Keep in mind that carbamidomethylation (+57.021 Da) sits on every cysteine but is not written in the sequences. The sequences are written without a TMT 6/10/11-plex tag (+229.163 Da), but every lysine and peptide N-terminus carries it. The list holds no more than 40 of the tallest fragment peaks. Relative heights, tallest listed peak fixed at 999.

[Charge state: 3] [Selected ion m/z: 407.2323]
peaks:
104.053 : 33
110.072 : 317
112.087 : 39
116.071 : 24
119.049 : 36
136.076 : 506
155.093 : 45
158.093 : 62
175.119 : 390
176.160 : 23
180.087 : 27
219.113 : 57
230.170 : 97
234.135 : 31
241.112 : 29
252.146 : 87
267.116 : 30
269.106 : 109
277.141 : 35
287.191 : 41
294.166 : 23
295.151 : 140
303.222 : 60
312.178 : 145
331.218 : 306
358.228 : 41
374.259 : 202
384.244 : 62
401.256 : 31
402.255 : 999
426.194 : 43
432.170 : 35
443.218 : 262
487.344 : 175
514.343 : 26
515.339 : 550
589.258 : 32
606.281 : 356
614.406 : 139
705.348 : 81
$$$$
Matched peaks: {"y1": 175.119, "y2": 312.178, "y3": 443.218, "y4": 606.281, "y5": 705.348, "b1": 331.218, "b2": 402.255, "b3": 515.339, "b4": 614.406, "y1-NH3": 158.093, "y2-H2O": 294.166, "y2-NH3": 295.151, "y3-NH3": 426.194, "y4-NH3": 589.258, "b2-H2O": 384.244, "a1": 303.222, "a2": 374.259, "a3": 487.344, "internal MH-CO": 241.112, "internal MH": 269.106, "internal YMH": 432.170, "imm(M)": 104.053, "imm(H)": 110.072, "imm(R-NH3)": 112.087, "imm(Y)": 136.076, "tag ion": 230.170}
Top hit: TAIVYMHR (prob. 99%)
Formula: C52[13C]4H91N14[15N]O13S
Monoisotopic mass: 1218.6746 Da
Mass error: +0.4 ppm
Matched intensity: 91%
Bonds covered: 7 of 7
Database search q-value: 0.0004
Neutral mass: 1218.675 Da
Residues the ladder does not order: none

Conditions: Sample organism: Homo sapiens. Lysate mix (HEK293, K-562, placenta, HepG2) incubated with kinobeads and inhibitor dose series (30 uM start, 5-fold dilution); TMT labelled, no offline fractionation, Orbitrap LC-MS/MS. Recorded for this sample: material: lysate mix of HEK293, K-562, HepG2 cells and placenta; method: kinobeads pull-down, TMT labelled. The proteins had been digested by trypsin.